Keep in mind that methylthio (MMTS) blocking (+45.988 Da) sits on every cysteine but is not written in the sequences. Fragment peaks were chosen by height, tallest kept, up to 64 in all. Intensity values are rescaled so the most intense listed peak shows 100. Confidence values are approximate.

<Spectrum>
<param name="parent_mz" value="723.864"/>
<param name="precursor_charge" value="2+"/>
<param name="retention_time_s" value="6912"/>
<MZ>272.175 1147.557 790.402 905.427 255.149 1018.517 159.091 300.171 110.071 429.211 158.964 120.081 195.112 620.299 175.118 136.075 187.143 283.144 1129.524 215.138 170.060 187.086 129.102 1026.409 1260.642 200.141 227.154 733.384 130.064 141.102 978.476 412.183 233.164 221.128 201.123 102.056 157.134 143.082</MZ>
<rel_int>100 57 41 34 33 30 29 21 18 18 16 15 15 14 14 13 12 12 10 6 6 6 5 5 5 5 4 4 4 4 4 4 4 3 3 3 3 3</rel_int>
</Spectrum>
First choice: WIEIDGINTTER
How sure: high, 99%
Calculated monoisotopic mass: 1445.7151 Da | Bond coverage: 8 of 11 | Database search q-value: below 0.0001 | Source protein: Pre-mRNA-splicing factor SAD1 (SAD1, P43589) | Location: 418-429 | Taxon: Saccharomyces cerevisiae
Fragment matches: immonium E (102.056) | immonium W (159.091) | y1+ (175.118) | a2+ (272.175) | b2+ (300.171) | b3+ (429.211) | y5+ (620.299) | y6+ (733.384) | y7+ (790.402) | y8+ (905.427) | y9+ (1018.517) | y10+ (1147.557) | y11+ (1260.642)

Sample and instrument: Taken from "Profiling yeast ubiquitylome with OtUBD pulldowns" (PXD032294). The sample analysed here came from Saccharomyces cerevisiae. The sample: material: whole cell lysate, affinity pulldown eluate; medium: YPD; time: mid-exponential phase. Protein cleavage by trypsin. The peptides were measured on Q Exactive.